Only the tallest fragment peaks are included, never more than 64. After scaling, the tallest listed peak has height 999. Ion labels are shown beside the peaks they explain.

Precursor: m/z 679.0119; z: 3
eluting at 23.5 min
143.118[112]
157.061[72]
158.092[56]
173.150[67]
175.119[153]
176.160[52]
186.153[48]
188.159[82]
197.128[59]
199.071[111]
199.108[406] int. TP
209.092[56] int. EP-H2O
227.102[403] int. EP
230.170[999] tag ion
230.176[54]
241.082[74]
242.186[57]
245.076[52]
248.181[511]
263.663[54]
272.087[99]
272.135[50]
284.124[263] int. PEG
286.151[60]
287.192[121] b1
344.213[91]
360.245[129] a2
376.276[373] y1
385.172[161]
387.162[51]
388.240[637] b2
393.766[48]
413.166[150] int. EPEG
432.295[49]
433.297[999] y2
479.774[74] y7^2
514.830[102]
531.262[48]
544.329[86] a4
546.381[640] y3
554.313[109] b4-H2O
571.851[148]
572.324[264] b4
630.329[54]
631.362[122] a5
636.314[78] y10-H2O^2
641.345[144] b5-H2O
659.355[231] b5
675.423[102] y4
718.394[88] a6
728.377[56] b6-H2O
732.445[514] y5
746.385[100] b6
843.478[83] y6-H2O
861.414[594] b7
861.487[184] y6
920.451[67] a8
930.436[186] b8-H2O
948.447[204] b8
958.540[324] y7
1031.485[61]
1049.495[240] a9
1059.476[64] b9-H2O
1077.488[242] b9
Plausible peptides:
* (tmt)-GTPSSSDSEPEGELGK(tmt), 99%
Chemical formula: C79[13C]8H141N19[15N]2O34 | Matched intensity: 78% | Measured neutral mass: 2034.014 Da | Residues whose order the peaks leave open: P3-S4

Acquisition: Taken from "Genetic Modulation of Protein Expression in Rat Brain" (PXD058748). Organism: Rattus norvegicus. Protein cleavage by trypsin. Mass spectrometer: Orbitrap Fusion. Fragmentation method: HCD.